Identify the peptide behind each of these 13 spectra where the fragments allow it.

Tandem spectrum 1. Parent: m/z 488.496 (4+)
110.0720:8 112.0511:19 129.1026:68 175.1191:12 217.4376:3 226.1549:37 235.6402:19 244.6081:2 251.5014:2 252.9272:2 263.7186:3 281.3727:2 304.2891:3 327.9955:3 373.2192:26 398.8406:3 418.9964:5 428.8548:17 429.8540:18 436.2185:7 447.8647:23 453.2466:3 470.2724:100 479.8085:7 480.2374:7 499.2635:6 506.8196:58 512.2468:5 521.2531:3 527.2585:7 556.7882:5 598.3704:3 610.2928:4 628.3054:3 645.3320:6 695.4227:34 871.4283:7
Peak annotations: 175.1191 y1 +R, 373.2192 y3 +PT, 470.2724 y4 +P, 235.6402 y4 2+, 598.3704 y5 +K, 695.4227 y6 +P, 453.2466 y4-NH3, 527.2585 b5-H3PO4, 628.3054 b6-H3PO4, 871.4283 b8-H3PO4, 436.2185 b8-H3PO4 2+, 226.1549 int(PK)
Sequence: RS[+79.9663]DSVTKDSTVPKPPTR (0.50) / RSDS[+79.9663]VTKDSTVPKPPTR (0.45) / RSDSVT[+79.9663]KDSTVPKPPTR (0.05)
The doubt is over which residue is modified.

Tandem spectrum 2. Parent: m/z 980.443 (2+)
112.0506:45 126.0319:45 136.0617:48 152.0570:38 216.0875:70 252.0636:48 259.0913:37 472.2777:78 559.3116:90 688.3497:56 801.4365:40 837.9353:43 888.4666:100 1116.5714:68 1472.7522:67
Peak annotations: 472.2777 y4, 559.3116 y5 +S, 688.3497 y6 +E, 801.4365 y7 +I, 888.4666 y8 +S, 1116.5714 y10 +DL
Sequence: TSTTGS[+79.9663]QTDLSIESPLDK (0.30) / TS[+79.9663]TTGSQTDLSIESPLDK (0.20) / TSTT[+79.9663]GSQTDLSIESPLDK (0.15) / TST[+79.9663]TGSQTDLSIESPLDK (0.10) / none of these (0.25)
The doubt is over which residue is modified.

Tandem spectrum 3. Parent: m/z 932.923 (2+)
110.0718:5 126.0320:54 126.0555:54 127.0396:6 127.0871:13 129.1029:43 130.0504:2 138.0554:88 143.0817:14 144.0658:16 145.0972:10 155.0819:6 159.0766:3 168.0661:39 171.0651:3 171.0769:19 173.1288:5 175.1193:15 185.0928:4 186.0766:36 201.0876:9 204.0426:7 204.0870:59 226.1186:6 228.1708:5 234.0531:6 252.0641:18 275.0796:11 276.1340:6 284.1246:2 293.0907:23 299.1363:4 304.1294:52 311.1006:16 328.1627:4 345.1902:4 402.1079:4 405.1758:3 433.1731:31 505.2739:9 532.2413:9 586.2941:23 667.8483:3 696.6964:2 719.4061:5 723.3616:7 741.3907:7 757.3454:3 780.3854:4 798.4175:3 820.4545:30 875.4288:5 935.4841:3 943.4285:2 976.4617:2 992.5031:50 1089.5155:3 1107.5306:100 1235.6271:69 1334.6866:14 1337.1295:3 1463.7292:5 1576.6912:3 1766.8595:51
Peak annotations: 175.1193 y1 +R, 505.2739 y5, 719.4061 y7 +TI, 820.4545 y8 +T, 935.4841 y9 +D, 992.5031 y10 +G, 1107.5306 y11 +D, 1235.6271 y12 +K, 1334.6866 y13 +V, 667.8483 y13 2+, 1463.7292 y14 +E, 402.1079 b3 +S[+79.9663]YA, 1089.5155 y11-H2O, 723.3616 y14-H2O 2+, 304.1294 b3-H3PO4, 433.1731 b4-H3PO4, 532.2413 b5-H3PO4
Sequence: S[+79.9663]YAEVKDGDTTISATAR (0.99)
Matched intensity: 36%; Source protein: phosphoinositide 5-phosphatase (A0A913XHJ9); Residues: 1332-1348; Species: Exaiptasia diaphana

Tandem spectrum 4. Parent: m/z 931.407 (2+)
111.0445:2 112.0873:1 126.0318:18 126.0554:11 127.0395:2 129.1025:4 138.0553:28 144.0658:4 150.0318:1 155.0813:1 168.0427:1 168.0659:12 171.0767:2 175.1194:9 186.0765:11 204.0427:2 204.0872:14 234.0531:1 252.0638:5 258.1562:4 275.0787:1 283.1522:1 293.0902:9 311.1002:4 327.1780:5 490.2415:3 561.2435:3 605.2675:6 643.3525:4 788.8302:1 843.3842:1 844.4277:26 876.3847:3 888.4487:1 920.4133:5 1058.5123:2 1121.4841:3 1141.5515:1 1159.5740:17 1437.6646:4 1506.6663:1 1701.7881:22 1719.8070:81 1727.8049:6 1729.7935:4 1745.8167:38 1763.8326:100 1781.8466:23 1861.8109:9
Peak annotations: 175.1194 y1 +R, 643.3525 y6, 844.4277 y8 +NS, 1058.5123 y10 +VD, 1159.5740 y11 +T, 1437.6646 y13 +YD, 258.1562 b2 +RT, 1141.5515 y11-H2O, 1506.6663 y14-H3PO4, 327.1780 b3-H3PO4, 490.2415 b4-H3PO4, 605.2675 b5-H3PO4, 920.4133 b8-H3PO4, 1121.4841 b10-H3PO4, 561.2435 b10-H3PO4 2+, 1861.8109 precursor, 112.0873 R-NH3 immonium
Sequence: RTS[+79.9663]YDTVDNSPGTNVR (0.98)
Matched intensity: 20%; Source protein: Uncharacterized protein (A0A913YMR2); Residues: 1628-1643; Species: Exaiptasia diaphana

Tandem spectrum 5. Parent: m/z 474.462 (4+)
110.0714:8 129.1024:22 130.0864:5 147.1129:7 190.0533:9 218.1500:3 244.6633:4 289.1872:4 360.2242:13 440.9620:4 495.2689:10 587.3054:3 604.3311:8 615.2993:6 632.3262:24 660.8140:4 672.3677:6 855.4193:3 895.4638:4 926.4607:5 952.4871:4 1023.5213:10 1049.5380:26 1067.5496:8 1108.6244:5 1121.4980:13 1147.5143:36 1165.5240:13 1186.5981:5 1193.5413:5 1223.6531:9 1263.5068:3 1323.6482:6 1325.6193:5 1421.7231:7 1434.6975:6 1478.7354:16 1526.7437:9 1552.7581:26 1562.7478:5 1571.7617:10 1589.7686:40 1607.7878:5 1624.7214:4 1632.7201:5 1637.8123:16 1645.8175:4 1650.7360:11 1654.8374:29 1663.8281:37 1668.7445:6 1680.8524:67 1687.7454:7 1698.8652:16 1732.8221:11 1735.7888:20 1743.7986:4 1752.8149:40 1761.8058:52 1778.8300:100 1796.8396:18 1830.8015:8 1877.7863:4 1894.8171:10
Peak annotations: 147.1129 y1 +K, 218.1500 y2 +A, 289.1872 y3 +A, 360.2242 y4 +A, 244.6633 y5 2+ +K, 1263.5068 y12, 495.2689 b4, 632.3262 b5 +H, 129.1024 y1-H2O, 130.0864 y1-NH3, 672.3677 y7-H3PO4, 1165.5240 y12-H3PO4, 1668.7445 y16-H3PO4, 615.2993 b5-NH3, 855.4193 b8-H3PO4, 926.4607 b9-H3PO4, 1650.7360 b16-H3PO4, 604.3311 a5, 1894.8171 precursor, 110.0714 H immonium
Sequence: KTQHHPGS[+79.9663]ATS[+79.9663]DKAAAK (0.50) / KTQHHPGSAT[+79.9663]S[+79.9663]DKAAAK (0.30) / KTQHHPGS[+79.9663]AT[+79.9663]SDKAAAK (0.10)
The doubt is over which residue is modified.

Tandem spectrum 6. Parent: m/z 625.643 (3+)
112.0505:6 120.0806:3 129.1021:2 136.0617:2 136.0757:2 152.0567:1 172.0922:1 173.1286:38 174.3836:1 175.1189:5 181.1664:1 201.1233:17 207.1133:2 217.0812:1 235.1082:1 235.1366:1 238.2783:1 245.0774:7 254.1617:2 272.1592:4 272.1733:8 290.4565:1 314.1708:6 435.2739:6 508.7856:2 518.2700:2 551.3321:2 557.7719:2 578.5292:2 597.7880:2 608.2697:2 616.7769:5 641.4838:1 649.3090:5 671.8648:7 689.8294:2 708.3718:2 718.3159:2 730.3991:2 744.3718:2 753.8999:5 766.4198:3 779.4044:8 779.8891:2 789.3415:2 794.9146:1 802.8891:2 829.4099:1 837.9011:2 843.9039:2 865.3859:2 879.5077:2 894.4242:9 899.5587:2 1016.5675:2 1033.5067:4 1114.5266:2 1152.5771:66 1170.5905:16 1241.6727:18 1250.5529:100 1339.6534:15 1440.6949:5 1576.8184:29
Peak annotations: 175.1189 y1 +R, 272.1733 y2 +P, 649.3090 y5 +PLS[+79.9663], 1114.5266 y9, 557.7719 y9 2+, 1339.6534 y11 +PQ, 1440.6949 y12 +T, 837.9011 y14 2+ +AY, 201.1233 b2 +SL, 272.1592 b3 +A, 254.1617 y2-H2O, 551.3321 y5-H3PO4, 766.4198 y7-H3PO4, 879.5077 y8-H3PO4, 1016.5675 y9-H3PO4, 508.7856 y9-H3PO4 2+, 1241.6727 y11-H3PO4, 671.8648 y12-H3PO4 2+, 1576.8184 y14-H3PO4, 173.1286 a2, 136.0757 Y immonium
Sequence: SLAYTPQHISQPLS[+79.9663]PR (0.98)
Matched intensity: 38%; Source protein: Uncharacterized protein (A0A913Y9D5); Residues: 385-400; Species: Exaiptasia diaphana

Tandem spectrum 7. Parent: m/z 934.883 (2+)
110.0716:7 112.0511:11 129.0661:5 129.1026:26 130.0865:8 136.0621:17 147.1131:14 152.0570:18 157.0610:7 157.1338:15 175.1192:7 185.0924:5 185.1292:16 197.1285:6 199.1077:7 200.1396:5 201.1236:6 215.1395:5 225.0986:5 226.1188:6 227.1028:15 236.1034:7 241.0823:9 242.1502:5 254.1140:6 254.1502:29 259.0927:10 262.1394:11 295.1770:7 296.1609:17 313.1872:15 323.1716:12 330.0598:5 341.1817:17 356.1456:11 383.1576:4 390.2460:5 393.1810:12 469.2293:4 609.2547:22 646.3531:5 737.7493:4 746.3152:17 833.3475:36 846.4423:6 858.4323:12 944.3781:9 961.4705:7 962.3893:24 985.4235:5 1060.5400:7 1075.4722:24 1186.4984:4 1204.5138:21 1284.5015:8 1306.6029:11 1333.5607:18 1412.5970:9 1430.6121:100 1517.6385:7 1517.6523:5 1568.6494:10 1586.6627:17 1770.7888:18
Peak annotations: 147.1131 y1 +K, 262.1394 y2 +D, 393.1810 y3 +M, 609.2547 y5 +SE, 746.3152 y6 +H, 833.3475 y7 +S, 962.3893 y8 +E, 1075.4722 y9 +L, 1204.5138 y10 +E, 1333.5607 y11 +E, 1430.6121 y12 +P, 1517.6385 y13 +S, 185.1292 b2 +AL, 129.1026 y1-H2O, 130.0865 y1-NH3, 944.3781 y8-H2O, 1186.4984 y10-H2O, 1412.5970 y12-H2O, 1586.6627 y14-H3PO4, 254.1502 b3-H3PO4, 341.1817 b4-H3PO4, 157.1338 a2, 185.0924 int(SP), 199.1077 int(PE-CO), 225.0986 int(SH), 227.1028 int(PE), 241.0823 int(EE-H2O), 259.0927 int(EE), 356.1456 int(PEE), 469.2293 int(PEEL), 110.0716 H immonium
Sequence: ALS[+79.9663]SPEELESHSEMDK (0.50) / ALSS[+79.9663]PEELESHSEMDK (0.45)
The doubt is over which residue is modified.

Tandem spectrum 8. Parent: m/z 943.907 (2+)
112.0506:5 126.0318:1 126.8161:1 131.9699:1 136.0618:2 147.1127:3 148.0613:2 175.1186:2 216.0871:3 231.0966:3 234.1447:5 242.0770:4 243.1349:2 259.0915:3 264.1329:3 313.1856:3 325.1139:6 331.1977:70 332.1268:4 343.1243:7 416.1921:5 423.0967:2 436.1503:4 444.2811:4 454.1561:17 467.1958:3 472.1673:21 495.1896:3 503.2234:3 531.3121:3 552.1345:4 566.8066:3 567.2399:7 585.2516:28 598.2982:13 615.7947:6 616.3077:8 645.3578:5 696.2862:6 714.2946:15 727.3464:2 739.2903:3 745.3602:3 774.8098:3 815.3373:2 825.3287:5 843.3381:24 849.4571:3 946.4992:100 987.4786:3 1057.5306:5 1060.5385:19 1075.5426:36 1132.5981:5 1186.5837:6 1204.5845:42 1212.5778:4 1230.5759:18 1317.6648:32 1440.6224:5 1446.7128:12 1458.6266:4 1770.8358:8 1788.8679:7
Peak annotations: 147.1127 y1 +K, 234.1447 y2 +S, 331.1977 y3 +P, 444.2811 y4 +I, 531.3121 y5 +S, 645.3578 y6 +N, 946.4992 y9 +PGF, 1075.5426 y10 +E, 1204.5845 y11 +E, 1317.6648 y12 +L, 1446.7128 y13 +E, 313.1856 y3-H2O, 1057.5306 y10-H2O, 1186.5837 y11-H2O, 242.0770 b3-H3PO4, 343.1243 b4-H3PO4, 472.1673 b5-H3PO4, 552.1345 b5-H2O, 585.2516 b6-H3PO4, 714.2946 b7-H3PO4, 843.3381 b8-H3PO4, 1458.6266 b14-H3PO4, 231.0966 int(TE), 243.1349 int(EL), 259.0915 int(EE), 416.1921 int(PGFN), 503.2234 int(PGFNS), 616.3077 int(PGFNSI)
Sequence: S[+79.9663]DGTELEEPGFNSIPSK (0.90) / SDGT[+79.9663]ELEEPGFNSIPSK (0.05)
The doubt is over which residue is modified.
Matched intensity: 71%; Source protein: USP6 N-terminal-like protein (A0A913XDH8); Residues: 484-500; Species: Exaiptasia diaphana

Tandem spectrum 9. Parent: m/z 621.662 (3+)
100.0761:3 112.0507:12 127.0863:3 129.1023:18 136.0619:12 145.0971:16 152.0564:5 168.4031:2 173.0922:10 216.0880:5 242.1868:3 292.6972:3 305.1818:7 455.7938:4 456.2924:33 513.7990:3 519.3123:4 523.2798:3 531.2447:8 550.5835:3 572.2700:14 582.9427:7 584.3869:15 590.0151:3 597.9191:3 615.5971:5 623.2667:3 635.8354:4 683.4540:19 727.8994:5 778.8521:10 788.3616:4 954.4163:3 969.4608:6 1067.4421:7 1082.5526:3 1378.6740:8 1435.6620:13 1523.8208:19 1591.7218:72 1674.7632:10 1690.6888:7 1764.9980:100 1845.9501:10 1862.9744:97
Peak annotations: 456.2924 y4, 584.3869 y5 +K, 292.6972 y5 2+, 683.4540 y6 +V, 455.7938 y8 2+ +NI, 727.8994 y13 2+, 242.1868 b2 +KI, 1067.4421 b9, 1523.8208 y14-H3PO4, 969.4608 b9-H3PO4, 1082.5526 b10-H3PO4, 1862.9744 precursor
Sequence: KIS[+79.9663]VQSDDNIVKPALR (0.85) / KISVQS[+79.9663]DDNIVKPALR (0.15)
The doubt is over which residue is modified.
Matched intensity: 36%; Source protein: Integrin-alpha FG-GAP repeat-containing protein 2 (A0A913WWU8); Residues: 200-215; Species: Exaiptasia diaphana

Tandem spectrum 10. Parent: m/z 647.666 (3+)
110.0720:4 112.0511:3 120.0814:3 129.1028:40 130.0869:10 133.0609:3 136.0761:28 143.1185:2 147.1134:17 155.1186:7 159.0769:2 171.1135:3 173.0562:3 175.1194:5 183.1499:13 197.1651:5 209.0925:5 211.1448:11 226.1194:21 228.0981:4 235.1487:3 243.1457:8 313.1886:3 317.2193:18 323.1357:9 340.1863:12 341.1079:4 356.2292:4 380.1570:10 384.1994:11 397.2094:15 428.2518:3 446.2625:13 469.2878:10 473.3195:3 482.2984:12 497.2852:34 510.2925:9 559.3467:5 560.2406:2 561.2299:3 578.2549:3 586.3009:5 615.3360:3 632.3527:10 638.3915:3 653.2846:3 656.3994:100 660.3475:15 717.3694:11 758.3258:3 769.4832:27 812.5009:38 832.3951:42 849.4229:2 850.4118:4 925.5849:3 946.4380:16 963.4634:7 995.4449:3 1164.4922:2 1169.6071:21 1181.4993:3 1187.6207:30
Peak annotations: 147.1134 y1 +K, 317.2193 y3 +GL, 446.2625 y4 +E, 559.3467 y5 +L, 656.3994 y6 +P, 769.4832 y7 +L, 758.3258 b6, 129.1028 y1-H2O, 130.0869 y1-NH3, 428.2518 y4-H2O, 638.3915 y6-H2O, 384.1994 b4-H3PO4, 497.2852 b5-H3PO4, 660.3475 b6-H3PO4, 717.3694 b7-H3PO4, 832.3951 b8-H3PO4, 946.4380 b9-H3PO4, 1187.6207 b11-H3PO4, 143.1185 int(GL-CO), 159.0769 int(SA), 171.1135 int(GL), 173.0562 int(GD), 183.1499 int(LP-CO), 211.1448 int(LP), 243.1457 int(NK), 340.1863 int(PLE), 356.2292 int(NKL), 397.2094 int(PLEG), 510.2925 int(PLEGL), 136.0761 Y immonium
Sequence: RSAS[+79.9663]IYGDNKLPLEGLK (0.65) / RS[+79.9663]ASIYGDNKLPLEGLK (0.35)
The doubt is over which residue is modified.

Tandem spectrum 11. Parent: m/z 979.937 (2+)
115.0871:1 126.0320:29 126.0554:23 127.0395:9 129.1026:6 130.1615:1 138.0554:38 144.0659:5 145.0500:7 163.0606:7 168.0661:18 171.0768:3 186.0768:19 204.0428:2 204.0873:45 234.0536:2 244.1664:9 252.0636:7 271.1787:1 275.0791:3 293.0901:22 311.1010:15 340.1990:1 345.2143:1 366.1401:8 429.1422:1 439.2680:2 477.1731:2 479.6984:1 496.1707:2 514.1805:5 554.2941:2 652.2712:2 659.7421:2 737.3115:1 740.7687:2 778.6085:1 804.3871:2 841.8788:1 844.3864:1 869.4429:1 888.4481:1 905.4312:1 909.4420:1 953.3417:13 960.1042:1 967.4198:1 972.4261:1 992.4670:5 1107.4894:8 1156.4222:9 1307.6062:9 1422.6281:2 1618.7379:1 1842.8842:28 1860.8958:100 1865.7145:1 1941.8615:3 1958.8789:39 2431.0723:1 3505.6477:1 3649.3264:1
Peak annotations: 244.1664 y2 +PK, 345.2143 y3 +T, 804.3871 y8, 905.4312 y9 +T, 992.4670 y10 +S, 1107.4894 y11 +D, 1307.6062 y13 +SI, 1422.6281 y14 +D, 271.1787 b3 +KAA, 652.2712 b6 +S[+79.9663]VD, 967.4198 b9 +SID, 129.1026 y1-H2O, 340.1990 b4-H3PO4, 439.2680 b5-H3PO4, 554.2941 b6-H3PO4, 869.4429 b9-H3PO4, 1958.8789 precursor
Sequence: KAAS[+79.9663]VDSIDSTGSSNNTPK (0.90)
Matched intensity: 17%

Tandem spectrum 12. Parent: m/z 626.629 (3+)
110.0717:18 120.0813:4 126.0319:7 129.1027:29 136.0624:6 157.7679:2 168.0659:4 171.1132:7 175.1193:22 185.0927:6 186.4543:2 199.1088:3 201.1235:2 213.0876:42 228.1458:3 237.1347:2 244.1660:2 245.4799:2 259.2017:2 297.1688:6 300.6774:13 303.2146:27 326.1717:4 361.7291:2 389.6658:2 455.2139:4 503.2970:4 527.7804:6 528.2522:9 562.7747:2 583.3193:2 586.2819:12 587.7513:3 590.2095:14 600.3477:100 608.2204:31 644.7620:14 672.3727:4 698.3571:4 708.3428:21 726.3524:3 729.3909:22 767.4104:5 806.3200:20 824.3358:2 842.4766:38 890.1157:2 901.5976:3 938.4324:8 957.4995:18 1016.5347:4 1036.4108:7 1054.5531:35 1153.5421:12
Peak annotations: 175.1193 y1 +R, 303.2146 y2 +K, 503.2970 y4 +AE, 600.3477 y5 +P, 300.6774 y5 2+, 729.3909 y6 +E, 842.4766 y7 +I, 957.4995 y8 +D, 1054.5531 y9 +P, 527.7804 y9 2+, 228.1458 b2 +RA, 824.3358 b8, 1036.4108 b10 +PD, 583.3193 y5-NH3, 297.1688 b3-H3PO4, 528.2522 b6-H3PO4, 608.2204 b6-H2O, 726.3524 b8-H3PO4, 806.3200 b8-H2O, 938.4324 b10-H3PO4, 171.1132 int(PT-CO), 185.0927 int(SP), 199.1088 int(PT), 213.0876 int(PD), 326.1717 int(PDI), 455.2139 int(PDIE)
Sequence: RAS[+79.9663]GSSPTPDIEPAEKR (0.45) / RASGSS[+79.9663]PTPDIEPAEKR (0.35) / RASGS[+79.9663]SPTPDIEPAEKR (0.15)
The doubt is over which residue is modified.

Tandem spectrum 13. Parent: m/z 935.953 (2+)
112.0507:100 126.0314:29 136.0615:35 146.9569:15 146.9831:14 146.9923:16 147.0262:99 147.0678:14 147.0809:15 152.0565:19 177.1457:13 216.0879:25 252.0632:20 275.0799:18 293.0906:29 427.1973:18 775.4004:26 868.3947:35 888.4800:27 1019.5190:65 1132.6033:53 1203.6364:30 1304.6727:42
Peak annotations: 775.4004 y6, 888.4800 y7 +L, 1019.5190 y8 +M, 1132.6033 y9 +L, 1203.6364 y10 +A, 1304.6727 y11 +T
Sequence: LS[+79.9663]SAQTALMLQEETIR (0.45) / LSS[+79.9663]AQTALMLQEETIR (0.45)
The doubt is over which residue is modified.
Source protein: Rootletin-like coiled-coil domain-containing protein (A0A913X998); Residues: 1628-1643; Species: Exaiptasia diaphana

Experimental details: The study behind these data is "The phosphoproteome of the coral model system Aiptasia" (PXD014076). In terms of species, the sample is from Exaiptasia diaphana. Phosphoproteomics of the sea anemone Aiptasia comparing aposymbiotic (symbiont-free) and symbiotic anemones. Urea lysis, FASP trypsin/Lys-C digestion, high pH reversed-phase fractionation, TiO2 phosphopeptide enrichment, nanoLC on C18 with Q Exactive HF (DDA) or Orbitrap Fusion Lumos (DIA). Proteins were cut into peptides with trypsin. Fragment m/z values are singly charged equivalents where a charge could be assigned, and as recorded otherwise.